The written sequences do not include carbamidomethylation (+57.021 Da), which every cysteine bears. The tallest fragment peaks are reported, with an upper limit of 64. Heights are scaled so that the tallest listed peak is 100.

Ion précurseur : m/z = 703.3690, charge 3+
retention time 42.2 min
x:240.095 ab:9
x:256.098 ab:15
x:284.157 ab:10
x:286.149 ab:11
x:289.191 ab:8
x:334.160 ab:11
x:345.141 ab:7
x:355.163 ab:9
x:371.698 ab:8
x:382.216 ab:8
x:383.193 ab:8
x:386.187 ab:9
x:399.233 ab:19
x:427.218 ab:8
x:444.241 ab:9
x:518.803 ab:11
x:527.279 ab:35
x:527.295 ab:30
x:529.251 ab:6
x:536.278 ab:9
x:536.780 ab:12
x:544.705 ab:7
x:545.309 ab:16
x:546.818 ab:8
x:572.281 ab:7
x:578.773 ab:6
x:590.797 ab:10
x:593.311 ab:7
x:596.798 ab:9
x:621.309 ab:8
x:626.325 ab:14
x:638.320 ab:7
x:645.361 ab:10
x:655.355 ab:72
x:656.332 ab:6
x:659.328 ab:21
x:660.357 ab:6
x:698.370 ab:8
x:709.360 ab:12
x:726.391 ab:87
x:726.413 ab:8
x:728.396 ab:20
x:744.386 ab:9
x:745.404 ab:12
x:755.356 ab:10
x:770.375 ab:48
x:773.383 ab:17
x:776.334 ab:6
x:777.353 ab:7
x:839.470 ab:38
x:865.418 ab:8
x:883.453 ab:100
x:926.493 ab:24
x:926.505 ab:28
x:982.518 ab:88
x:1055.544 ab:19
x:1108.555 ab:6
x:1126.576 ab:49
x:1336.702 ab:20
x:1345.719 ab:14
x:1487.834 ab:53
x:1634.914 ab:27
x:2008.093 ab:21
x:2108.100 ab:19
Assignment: none found

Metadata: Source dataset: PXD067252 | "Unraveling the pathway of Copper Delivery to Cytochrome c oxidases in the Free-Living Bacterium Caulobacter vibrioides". The sample analysed here came from Caulobacter vibrioides NA1000. The sample: strain: NA1000; material: whole cells. The sample was digested using trypsin. Instrument = timsTOF Pro.